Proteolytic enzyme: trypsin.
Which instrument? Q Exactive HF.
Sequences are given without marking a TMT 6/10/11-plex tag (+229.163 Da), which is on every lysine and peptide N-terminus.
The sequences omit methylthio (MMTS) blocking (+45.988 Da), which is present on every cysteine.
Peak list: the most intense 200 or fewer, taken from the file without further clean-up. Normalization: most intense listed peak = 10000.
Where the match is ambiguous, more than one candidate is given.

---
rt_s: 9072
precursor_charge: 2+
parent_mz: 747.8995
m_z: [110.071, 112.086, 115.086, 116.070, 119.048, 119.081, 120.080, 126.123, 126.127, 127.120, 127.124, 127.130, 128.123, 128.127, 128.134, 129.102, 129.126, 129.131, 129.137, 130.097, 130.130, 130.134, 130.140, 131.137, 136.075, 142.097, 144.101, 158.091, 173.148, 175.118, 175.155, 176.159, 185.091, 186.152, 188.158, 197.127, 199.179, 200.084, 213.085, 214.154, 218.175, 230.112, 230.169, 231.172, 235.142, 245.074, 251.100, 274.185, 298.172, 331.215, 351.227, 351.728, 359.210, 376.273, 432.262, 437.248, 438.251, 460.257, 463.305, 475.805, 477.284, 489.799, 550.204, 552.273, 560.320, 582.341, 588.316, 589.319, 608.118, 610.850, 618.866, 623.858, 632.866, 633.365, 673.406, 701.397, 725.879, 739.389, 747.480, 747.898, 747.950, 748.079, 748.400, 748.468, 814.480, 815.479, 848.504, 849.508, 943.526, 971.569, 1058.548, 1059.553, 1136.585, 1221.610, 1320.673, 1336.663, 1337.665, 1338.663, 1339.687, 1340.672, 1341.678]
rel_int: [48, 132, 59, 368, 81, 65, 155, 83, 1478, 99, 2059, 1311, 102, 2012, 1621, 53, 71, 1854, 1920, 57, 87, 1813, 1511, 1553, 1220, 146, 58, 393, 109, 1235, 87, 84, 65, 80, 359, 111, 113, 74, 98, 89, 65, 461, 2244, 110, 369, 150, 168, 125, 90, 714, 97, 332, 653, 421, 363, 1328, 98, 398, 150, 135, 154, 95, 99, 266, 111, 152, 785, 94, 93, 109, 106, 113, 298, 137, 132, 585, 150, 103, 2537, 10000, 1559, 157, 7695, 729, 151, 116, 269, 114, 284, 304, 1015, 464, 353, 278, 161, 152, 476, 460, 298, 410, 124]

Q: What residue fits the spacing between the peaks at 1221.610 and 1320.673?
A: The gap comes to 99.063. The residue that fits is valine (V), residue mass 99.068.

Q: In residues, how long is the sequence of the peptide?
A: Length: 10 residues.

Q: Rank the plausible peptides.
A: ETQLLEDYVR
Assignment confidence: 99%
Runners-up: none found

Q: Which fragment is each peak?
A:
y1: 175.118
y2: 274.185
y3: 437.248
y4: 552.273
y9: 1136.585
b1: 359.210
b2: 460.257
b3: 588.316
b4: 701.397
b5: 814.480
b6: 943.526
b7: 1058.548
b8: 1221.610
b9: 1320.673
y1-NH3: 158.091
a1: 331.215
a2: 432.262
a3: 560.320
a4: 673.406
prec-NH3 2+: 739.389
prec 2+: 747.898
int(TQ): 230.112
int(ED): 245.074
imm(R-NH3): 112.086
imm(Y): 136.075
cleaved tag: 230.169
reporter ion: 126.123
reporter ion: 126.127
reporter ion: 127.120
reporter ion: 127.124
reporter ion: 127.130
reporter ion: 128.123
reporter ion: 128.127
reporter ion: 128.134
reporter ion: 129.126
reporter ion: 129.131
reporter ion: 129.137
reporter ion: 130.130
reporter ion: 130.134
reporter ion: 130.140
reporter ion: 131.137
cleaved tag M+1: 231.172
y3 M+1: 438.251
b3 M+1: 589.319
prec 2+ M+1: 748.400
b5 M+1: 815.479
b7 M+1: 1059.553

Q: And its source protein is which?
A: Endoplasmic reticulum mannosyl-oligosaccharide 1,2-alpha-mannosidase (Man1b1, B2GUY0, Rattus norvegicus), residues 438 to 447.

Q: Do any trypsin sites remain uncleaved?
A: Zero.

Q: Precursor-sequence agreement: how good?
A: The calculated m/z equals 747.9037; accordingly, the error equals -5.6 ppm.

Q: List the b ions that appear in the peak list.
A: b1, b2, b3, b4, b5, b6, b7, b8 and b9.